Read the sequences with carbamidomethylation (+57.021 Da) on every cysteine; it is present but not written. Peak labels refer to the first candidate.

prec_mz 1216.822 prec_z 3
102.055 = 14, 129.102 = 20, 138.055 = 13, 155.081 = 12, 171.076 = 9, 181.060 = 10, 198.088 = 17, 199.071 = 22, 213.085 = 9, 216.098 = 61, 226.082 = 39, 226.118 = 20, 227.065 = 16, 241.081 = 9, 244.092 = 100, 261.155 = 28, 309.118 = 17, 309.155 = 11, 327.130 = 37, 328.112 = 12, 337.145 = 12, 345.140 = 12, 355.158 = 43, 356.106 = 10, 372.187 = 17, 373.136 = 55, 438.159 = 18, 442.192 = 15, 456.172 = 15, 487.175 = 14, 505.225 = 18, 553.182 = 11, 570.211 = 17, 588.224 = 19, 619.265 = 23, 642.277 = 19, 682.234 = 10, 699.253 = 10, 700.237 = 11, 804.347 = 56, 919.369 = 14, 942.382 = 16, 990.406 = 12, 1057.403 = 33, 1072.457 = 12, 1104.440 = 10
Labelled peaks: {"261.155": "y2", "505.225": "y4", "619.265": "y5", "804.347": "y7", "919.369": "y8", "990.406": "y9", "1104.440": "y10", "244.092": "b2", "373.136": "b3", "487.175": "b4", "588.224": "b5", "942.382": "b9", "129.102": "y1-H2O", "372.187": "y3-H2O", "226.082": "b2-H2O", "227.065": "b2-NH3", "356.106": "b3-NH3", "570.211": "b5-H2O", "699.253": "b6-H2O", "700.237": "b6-NH3", "216.098": "a2", "345.140": "a3", "155.081": "int(PG)", "213.085": "int(DP)", "226.118": "int(PGA)", "327.130": "int(DPN)", "328.112": "int(DDP)", "355.158": "int(EPGA)", "442.192": "int(NTEP)", "102.055": "immonium E"}
Hits: {"NEENTEPGAESAENADDPNKDTSENADGQNDENK": 0.90}
Mods: none
Monoisotopic mass: 3647.4488 Da
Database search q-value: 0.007
Observed mass: 3647.444 Da

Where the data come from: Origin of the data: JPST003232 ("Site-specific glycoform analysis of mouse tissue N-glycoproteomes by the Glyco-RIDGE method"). The sample material stems from Mus musculus. Conditions of this sample: material: testis. Proteolysis was carried out with trypsin. Run on LTQ Orbitrap Velos.